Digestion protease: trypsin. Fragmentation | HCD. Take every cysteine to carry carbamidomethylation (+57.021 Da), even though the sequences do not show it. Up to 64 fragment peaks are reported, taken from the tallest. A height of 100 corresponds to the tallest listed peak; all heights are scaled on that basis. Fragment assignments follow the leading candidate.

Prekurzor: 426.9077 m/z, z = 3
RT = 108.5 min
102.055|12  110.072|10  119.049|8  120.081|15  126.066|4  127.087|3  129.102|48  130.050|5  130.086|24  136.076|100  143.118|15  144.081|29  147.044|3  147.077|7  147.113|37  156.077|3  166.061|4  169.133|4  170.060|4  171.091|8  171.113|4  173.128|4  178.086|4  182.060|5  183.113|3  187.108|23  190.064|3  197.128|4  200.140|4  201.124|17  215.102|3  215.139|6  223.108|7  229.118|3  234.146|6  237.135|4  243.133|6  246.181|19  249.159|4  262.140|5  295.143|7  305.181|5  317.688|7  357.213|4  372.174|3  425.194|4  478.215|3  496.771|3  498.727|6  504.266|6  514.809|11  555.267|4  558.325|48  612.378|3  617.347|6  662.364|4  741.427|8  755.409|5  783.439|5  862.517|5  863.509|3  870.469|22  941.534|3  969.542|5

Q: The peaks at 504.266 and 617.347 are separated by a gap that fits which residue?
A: The step is 113.081; leucine or isoleucine (L/I) has residue mass 113.084 and matches it.

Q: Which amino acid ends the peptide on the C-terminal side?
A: Lysine (K).

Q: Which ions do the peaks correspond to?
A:
ion	m/z
y1	147.113
y2	246.181
y4	504.266
y5	617.347
y9^2	514.809
y10^2	558.325
b6	662.364
y1-H2O	129.102
y1-NH3	130.086
y3-H2O	357.213
a2	223.108
internal EV-CO	201.124
internal LE-CO	215.139
internal EV	229.118
internal LE	243.133
internal LEE	372.174
immonium E	102.055
immonium Y	136.076

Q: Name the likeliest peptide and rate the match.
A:
- YSARALLEEVK, 0.99

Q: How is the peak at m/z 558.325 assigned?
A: The signal at m/z 558.325 corresponds to y10^2, namely the last 10 residues (SARALLEEVK), charge 2+.

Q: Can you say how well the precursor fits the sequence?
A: The theoretical m/z is 426.9066, which gives an error of +2.6 ppm.